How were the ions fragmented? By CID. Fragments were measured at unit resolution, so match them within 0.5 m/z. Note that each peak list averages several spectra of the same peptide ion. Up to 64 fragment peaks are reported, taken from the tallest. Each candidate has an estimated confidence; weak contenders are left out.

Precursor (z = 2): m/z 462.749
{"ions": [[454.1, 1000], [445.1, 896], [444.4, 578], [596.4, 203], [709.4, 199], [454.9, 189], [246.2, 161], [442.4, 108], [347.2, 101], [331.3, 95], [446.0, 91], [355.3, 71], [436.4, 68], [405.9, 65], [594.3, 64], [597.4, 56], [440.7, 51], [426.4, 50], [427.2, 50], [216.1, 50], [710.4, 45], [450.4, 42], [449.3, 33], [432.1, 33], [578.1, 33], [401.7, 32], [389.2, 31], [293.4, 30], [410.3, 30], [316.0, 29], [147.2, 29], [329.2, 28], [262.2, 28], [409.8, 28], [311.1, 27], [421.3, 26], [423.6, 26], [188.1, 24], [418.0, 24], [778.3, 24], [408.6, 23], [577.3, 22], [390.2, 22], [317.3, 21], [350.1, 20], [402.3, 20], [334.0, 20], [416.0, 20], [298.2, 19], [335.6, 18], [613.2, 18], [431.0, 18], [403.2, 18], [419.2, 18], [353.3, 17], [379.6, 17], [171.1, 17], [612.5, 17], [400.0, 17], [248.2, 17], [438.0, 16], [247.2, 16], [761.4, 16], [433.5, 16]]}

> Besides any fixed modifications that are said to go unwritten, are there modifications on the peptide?
No, none.

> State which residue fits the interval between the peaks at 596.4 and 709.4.
Observed 113.0, residue mass 113.1, matched to leucine or isoleucine (L/I).

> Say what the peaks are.
- y1, 147.2
- a2, 188.1
- b3-18, 311.1
- b3, 329.2
- y3, 331.3
- y6^2, 355.3
- b4-17, 449.3
- p-18^2, 454.1
- b5-17, 577.3
- b5, 594.3
- y5, 596.4
- y5 iso1, 597.4
- y6, 709.4
- y6 iso1, 710.4
- b7, 778.3

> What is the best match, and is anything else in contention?
NTIHQPSK - probable, 95%

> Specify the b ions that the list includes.
b3, b5 and b7.